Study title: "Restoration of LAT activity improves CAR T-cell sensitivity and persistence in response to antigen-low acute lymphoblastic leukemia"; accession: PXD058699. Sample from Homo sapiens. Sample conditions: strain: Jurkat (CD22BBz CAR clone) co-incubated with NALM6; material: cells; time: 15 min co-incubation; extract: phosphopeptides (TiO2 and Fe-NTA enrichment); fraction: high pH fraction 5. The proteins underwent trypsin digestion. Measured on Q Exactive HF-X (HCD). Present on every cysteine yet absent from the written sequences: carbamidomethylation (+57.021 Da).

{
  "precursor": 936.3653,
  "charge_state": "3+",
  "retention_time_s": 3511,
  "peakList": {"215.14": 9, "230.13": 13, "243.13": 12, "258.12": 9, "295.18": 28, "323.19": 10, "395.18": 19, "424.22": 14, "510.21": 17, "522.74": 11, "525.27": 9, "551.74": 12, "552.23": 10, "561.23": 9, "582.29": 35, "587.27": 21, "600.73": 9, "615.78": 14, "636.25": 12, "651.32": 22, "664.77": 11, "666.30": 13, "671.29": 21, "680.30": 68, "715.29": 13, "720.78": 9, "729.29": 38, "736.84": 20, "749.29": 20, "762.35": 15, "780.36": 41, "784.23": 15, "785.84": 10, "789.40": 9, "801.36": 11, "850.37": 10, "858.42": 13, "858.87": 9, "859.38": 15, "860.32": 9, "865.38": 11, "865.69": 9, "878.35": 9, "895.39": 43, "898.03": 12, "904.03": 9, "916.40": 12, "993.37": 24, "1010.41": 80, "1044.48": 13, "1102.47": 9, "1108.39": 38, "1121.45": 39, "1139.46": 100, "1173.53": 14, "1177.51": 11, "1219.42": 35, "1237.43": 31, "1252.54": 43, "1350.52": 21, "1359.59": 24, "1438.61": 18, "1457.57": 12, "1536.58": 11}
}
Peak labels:
295.18	y2
424.22	y3
525.27	y4
582.29	y5
749.29	y6
993.37	y8
1108.39	y9
1237.43	y10
1350.52	y11
1536.58	y13
258.12	b2
395.18	b3
510.21	b4
789.40	b6
636.25	b10(2+)
664.77	b11(2+)
1457.57	b12
729.29	b12(2+)
785.84	b13(2+)
651.32	y6-H3PO4
780.36	y7-H3PO4
860.32	y7-H2O
895.39	y8-H3PO4
1010.41	y9-H3PO4
1139.46	y10-H3PO4
1219.42	y10-H2O
1252.54	y11-H3PO4
1438.61	y13-H3PO4
858.42	b7-H3PO4
1044.48	b9-H3PO4
522.74	b9-H3PO4(2+)
1173.53	b10-H3PO4
587.27	b10-H3PO4(2+)
615.78	b11-H3PO4(2+)
1359.59	b12-H3PO4
680.30	b12-H3PO4(2+)
720.78	b12-NH3(2+)
736.84	b13-H3PO4(2+)
801.36	b14-H3PO4(2+)
858.87	b15-H3PO4(2+)
230.13	a2
215.14	int. EI-CO
243.13	int. EI
859.38	b15-H3PO4(2+) isotope
What it could be:
1) WAHDK[Label:2H(4)]FS[Phospho]GEEGEIEDDES[Phospho]GTENR[Label:13C(6)]	0.98
Mods: a SILAC label on K5, phosphorylation on S7, phosphorylation on S18 and a heavy SILAC label on R23 | Chemical formula: C103[13C]6H155[2H]4N31O52P2 | Mass error: +2.2 ppm | Backbone bonds with an ion: 15 of 22 | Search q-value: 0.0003 | Organism: Homo sapiens | Measured neutral mass: 2806.074 Da | Order not fixed by the main ion series: W1-A2, K5-F6, S7-E10, D16-E17, N22-R23